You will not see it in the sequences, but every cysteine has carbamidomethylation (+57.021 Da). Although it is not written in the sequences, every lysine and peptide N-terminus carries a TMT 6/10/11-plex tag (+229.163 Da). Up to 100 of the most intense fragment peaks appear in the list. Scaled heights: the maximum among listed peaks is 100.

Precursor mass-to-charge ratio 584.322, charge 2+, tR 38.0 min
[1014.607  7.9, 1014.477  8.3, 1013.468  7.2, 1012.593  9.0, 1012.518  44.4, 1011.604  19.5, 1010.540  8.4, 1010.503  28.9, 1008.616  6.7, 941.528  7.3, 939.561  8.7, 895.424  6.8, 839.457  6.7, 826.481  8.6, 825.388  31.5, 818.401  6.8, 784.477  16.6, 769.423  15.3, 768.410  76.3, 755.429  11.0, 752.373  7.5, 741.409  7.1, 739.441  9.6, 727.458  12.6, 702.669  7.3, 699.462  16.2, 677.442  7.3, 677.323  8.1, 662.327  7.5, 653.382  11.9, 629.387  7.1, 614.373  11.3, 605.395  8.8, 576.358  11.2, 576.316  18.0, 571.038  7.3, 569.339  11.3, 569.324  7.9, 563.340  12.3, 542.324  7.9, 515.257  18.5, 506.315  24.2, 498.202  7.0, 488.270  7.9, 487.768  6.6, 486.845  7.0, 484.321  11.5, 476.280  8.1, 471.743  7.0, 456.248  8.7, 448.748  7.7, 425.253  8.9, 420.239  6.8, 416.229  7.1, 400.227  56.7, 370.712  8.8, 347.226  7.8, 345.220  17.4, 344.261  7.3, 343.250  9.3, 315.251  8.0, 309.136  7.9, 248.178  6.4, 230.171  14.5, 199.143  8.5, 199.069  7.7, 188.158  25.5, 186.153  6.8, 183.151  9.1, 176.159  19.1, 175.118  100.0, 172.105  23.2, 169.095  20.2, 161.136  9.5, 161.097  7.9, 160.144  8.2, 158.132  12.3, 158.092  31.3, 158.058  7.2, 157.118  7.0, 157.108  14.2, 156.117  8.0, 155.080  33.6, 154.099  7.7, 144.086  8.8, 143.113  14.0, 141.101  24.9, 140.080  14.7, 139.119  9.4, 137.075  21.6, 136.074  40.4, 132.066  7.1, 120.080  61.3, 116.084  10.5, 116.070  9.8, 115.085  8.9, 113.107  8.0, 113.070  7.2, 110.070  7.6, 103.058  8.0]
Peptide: LYFDAPGR (near certain)
Formula: C52[13C]4H83N12[15N]O14 | Monoisotopic mass: 1166.6287 Da | Cleavages seen: 6 of 7 | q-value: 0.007 | From protein: Glutathione S-transferase (HaLaN_28322, A0A6A0ABJ0) | Residues: 8-15 | Observed mass: 1166.629 Da | Peptide ends: one end was not made by the enzyme | Residues the ladder does not order: P6-G7
Ions assigned: [(175.118, "y1"), (768.410, "b4"), (120.080, "immonium F"), (400.227, "y4"), (136.074, "immonium Y"), (825.388, "y7"), (158.092, "y1-NH3"), (506.315, "b2"), (515.257, "y5"), (230.171, "intact tag"), (157.108, "y1-H2O"), (653.382, "b3"), (343.250, "b1"), (662.327, "y6"), (839.457, "b5")]

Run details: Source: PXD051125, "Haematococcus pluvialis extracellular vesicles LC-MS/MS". The digestion used trypsin.